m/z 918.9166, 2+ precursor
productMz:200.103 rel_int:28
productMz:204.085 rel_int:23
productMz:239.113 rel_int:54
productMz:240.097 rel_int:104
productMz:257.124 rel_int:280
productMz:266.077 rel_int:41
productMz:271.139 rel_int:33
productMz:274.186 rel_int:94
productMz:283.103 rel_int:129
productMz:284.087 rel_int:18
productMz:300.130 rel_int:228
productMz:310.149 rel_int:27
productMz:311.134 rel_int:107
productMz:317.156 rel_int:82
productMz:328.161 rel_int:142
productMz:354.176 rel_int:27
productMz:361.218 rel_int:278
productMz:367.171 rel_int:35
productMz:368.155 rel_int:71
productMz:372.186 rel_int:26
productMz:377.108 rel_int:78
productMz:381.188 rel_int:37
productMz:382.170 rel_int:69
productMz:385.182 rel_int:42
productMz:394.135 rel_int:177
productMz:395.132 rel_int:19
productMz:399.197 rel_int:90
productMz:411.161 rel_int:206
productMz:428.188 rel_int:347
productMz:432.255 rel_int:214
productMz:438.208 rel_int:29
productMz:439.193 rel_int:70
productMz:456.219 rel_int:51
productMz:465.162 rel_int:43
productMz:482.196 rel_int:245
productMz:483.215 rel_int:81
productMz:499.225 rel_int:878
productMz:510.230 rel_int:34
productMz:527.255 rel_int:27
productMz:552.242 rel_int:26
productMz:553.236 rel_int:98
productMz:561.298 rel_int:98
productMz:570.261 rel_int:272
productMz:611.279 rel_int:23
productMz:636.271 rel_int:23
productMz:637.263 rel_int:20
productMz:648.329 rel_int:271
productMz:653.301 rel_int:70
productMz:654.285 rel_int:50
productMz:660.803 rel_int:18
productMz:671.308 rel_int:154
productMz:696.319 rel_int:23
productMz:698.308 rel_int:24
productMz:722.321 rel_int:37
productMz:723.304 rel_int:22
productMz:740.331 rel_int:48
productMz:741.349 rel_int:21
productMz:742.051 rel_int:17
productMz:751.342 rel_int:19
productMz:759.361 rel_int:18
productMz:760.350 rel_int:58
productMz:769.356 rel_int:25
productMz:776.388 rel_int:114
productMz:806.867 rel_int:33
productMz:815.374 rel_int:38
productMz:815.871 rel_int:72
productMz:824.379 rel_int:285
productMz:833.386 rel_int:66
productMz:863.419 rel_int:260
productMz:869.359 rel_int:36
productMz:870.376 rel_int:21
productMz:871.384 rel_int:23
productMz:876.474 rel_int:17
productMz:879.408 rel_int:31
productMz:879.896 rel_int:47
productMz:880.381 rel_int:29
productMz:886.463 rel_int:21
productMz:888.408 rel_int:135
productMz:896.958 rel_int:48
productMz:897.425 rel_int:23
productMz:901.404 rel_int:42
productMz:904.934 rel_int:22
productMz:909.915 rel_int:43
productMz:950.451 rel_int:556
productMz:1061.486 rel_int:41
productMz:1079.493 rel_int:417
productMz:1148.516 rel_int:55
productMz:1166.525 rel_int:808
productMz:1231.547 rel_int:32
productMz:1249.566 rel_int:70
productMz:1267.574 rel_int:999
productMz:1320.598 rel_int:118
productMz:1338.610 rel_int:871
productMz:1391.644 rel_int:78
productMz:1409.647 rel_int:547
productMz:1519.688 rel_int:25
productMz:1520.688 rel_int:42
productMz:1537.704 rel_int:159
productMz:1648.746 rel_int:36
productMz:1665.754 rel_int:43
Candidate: [Carbamyl]-QQQAATSESSQSEASVR (prob. 99%)
Mods: carbamylation on the N-terminus; Formula: C70H117N25O33; Theoretical neutral mass: 1835.8246 Da; Bond coverage: 15 of 16; Protein match: E3 ubiquitin-protein ligase HUWE1 (HUWE1, Q7Z6Z7); Residues: 3788-3804; Observed mass: 1835.819 Da; Order not fixed by the main ion series: V16-R17
Identified fragments:
200.10	internal QA
257.12	internal QQ
271.14	internal QAA
274.19	y2
283.10	b2-17
300.13	b2
328.16	internal QQA
361.22	y3
372.19	internal QAAT
399.20	internal QQAA
411.16	b3-17
428.19	b3
432.26	y4
482.20	b4-17
499.23	b4
553.24	b5-17
561.30	y5
570.26	b5
648.33	y6
653.30	b6-18
654.29	b6-17
660.80	y13-18^2
671.31	b6
696.32	y14-18^2
740.33	b7-18
759.36	y7-17
760.35	y15-18^2
769.36	y15^2
776.39	y7
824.38	y16-18^2
833.39	y16^2
863.42	y8
909.92	parent-18^2
950.45	y9
1061.49	y10-18
1079.49	y10
1148.52	y11-18
1166.53	y11
1249.57	y12-18
1267.57	y12
1320.60	y13-18
1338.61	y13
1391.64	y14-18
1409.65	y14
1519.69	y15-18
1520.69	y15-17
1537.70	y15
1648.75	y16-17
1665.75	y16

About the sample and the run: Species of origin: Homo sapiens. Sample conditions: strain: BT-474; material: cultured breast cancer cells; extract: full proteome, hydrophilic strong anion exchange fractionation; fraction: 7. enzyme=trypsin. Peptide fragmentation: HCD.